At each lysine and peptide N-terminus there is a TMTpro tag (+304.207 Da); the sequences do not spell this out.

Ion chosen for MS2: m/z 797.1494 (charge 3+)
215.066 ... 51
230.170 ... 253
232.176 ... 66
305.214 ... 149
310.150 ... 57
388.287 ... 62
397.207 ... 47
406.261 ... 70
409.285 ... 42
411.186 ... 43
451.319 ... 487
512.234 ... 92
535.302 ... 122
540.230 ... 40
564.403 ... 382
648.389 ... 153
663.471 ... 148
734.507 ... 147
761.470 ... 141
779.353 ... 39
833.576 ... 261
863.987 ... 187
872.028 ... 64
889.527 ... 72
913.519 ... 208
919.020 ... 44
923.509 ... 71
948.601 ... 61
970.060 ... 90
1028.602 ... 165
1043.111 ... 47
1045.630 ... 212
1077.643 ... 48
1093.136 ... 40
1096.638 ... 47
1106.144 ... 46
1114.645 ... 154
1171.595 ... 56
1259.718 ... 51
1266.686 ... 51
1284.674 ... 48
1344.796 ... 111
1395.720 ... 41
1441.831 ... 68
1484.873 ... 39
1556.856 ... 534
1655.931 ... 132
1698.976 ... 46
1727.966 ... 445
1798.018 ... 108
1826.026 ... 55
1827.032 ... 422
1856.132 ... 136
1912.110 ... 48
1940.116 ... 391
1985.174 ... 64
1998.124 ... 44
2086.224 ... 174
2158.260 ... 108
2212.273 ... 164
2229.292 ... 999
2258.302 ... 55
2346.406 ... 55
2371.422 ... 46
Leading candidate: TELLQRPGIEDVAVLK (confidence 99%)
Modifications: only the fixed ones
Formula: C95[13C]14H187N23[15N]4O31
Error: +1.1 ppm
Cleavages seen: 13 of 15
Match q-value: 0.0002
Protein match: Early endosome antigen 1 (Eea1, Q8BL66)
Position in protein: 212-227
Organism: Mus musculus
Observed mass: 2388.426 Da
Order taken from the database: P7-I9
Peak labels: 305.214 (intact tag), 397.207 (PGIE internal), 406.261 (b1), 451.319 (y1), 512.234 (PGIED internal), 535.302 (b2), 564.403 (y2), 648.389 (b3), 663.471 (y3), 734.507 (y4), 761.470 (b4), 833.576 (y5), 863.987 (b13^2), 889.527 (b5), 913.519 (b14^2), 948.601 (y6), 970.060 (b15^2), 1028.602 (b6-17), 1045.630 (b6), 1077.643 (y7), 1344.796 (y10), 1441.831 (b10), 1556.856 (b11), 1655.931 (b12), 1826.026 (b14)

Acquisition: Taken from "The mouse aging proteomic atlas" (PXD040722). The biological source of the sample is Mus musculus. Conditions of this sample: strain: C57BL/6J; genotype: wild type; mixed in run: ages 6, 15, 24 and 30 months. The proteins had been digested by trypsin. MS/MS acquired on Orbitrap Fusion Lumos.